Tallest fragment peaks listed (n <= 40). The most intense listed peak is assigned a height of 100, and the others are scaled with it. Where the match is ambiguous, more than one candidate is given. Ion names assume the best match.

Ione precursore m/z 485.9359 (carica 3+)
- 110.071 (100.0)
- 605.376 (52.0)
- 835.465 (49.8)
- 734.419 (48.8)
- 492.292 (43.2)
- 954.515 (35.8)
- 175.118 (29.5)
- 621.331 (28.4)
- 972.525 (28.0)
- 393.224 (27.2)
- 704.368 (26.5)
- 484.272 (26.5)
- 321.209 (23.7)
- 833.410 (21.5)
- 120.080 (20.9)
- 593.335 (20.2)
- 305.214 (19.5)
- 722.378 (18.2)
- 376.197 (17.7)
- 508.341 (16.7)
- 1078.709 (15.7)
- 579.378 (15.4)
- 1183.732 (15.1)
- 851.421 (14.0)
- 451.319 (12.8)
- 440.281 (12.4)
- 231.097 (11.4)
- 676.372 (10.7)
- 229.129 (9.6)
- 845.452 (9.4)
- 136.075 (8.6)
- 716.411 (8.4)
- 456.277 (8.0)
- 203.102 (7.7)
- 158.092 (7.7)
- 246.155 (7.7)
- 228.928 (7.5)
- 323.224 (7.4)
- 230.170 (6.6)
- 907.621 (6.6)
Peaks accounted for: nothing assigned
Peptide call: unidentified
Observed mass: 1454.786 Da

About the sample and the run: This sample is of Mus musculus origin. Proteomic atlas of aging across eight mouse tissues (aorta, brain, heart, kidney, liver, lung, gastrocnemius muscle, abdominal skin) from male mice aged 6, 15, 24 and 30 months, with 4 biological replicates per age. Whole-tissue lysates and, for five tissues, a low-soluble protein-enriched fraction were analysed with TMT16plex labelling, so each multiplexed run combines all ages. Sample conditions: strain: C57BL/6J; genotype: wild type; mixed in run: ages 6, 15, 24 and 30 months. Proteins were proteolysed with trypsin. The instrument was Orbitrap Fusion Lumos.